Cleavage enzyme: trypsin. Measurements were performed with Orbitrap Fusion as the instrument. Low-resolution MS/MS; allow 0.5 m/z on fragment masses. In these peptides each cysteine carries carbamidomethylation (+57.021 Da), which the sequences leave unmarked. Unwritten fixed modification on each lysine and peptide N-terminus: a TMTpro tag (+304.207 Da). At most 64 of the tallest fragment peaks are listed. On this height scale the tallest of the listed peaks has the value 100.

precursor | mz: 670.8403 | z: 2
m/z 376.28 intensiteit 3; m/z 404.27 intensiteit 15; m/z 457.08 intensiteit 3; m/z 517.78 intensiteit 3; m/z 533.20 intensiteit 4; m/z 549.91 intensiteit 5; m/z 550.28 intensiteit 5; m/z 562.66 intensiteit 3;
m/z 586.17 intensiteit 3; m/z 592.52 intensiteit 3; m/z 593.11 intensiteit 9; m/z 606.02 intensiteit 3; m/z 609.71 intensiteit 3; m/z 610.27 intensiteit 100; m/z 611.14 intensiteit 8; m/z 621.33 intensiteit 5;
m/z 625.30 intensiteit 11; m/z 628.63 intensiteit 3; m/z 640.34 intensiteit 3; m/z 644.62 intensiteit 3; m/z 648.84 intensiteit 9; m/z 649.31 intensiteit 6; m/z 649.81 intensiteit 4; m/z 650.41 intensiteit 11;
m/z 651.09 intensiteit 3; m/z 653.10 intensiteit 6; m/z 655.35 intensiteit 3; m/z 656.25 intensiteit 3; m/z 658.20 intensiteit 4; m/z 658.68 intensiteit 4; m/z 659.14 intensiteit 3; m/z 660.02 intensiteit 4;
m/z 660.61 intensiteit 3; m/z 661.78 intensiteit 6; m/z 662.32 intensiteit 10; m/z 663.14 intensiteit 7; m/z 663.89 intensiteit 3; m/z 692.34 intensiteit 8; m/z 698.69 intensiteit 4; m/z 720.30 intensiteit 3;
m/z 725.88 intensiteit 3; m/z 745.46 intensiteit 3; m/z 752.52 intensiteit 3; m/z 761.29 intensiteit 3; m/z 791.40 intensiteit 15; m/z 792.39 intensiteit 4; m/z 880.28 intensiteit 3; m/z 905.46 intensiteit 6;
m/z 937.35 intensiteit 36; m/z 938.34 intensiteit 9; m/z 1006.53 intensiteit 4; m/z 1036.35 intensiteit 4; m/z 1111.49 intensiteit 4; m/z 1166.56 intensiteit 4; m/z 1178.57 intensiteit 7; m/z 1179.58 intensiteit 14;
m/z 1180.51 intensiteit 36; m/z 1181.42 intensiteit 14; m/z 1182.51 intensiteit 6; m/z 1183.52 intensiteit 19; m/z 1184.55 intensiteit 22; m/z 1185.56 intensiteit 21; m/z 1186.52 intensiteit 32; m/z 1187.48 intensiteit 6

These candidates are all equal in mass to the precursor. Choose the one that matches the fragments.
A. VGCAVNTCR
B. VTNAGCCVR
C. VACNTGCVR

Candidate A. Matched b and y ions stand at 12 for A, 4 for B and 4 for C.

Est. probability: 99%
Fragment assignments: 550.28 is y4, 649.31 is y5, 720.30 is y6, 880.28 is y7, 937.35 is y8, 404.27 is b1, 621.33 is b3, 692.34 is b4, 791.40 is b5, 905.46 is b6, 1006.53 is b7, 1166.56 is b8, 533.20 is y4-NH3, 376.28 is a1, 792.39 is b5 iso1, 938.34 is y8 iso1